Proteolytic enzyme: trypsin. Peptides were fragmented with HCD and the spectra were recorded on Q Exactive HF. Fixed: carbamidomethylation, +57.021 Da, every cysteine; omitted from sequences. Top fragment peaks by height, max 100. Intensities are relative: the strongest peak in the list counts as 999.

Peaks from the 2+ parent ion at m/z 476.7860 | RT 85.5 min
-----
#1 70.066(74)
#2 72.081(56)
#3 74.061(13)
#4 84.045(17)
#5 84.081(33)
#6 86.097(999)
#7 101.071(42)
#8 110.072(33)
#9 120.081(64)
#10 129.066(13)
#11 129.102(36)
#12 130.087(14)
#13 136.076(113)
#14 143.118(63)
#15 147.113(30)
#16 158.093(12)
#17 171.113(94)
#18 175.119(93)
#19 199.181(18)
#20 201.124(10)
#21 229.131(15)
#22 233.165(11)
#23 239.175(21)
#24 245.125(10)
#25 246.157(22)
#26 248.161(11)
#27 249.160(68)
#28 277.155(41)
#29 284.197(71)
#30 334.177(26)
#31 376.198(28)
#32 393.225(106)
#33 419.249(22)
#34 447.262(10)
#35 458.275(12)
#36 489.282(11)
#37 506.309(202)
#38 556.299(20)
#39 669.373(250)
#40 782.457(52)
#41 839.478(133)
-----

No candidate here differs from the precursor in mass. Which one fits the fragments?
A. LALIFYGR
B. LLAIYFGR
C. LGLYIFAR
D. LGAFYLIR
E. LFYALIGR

C fits best. Count of matched b and y ions: 2 for A, 2 for B, 10 for C, 4 for D and 2 for E.

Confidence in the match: confident, 99%
Annotation: {"86.097": "imm. L/I", "120.081": "imm. F", "136.076": "imm. Y", "143.118": "a2", "158.093": "y1-NH3", "171.113": "b2", "175.119": "y1", "229.131": "y2-NH3", "246.157": "y2", "249.160": "int(LY-CO)", "277.155": "int(LY)", "284.197": "b3", "334.177": "int(GLY)", "376.198": "y3-NH3", "393.225": "y3", "447.262": "b4", "489.282": "y4-NH3", "506.309": "y4", "669.373": "y5", "782.457": "y6", "839.478": "y7"}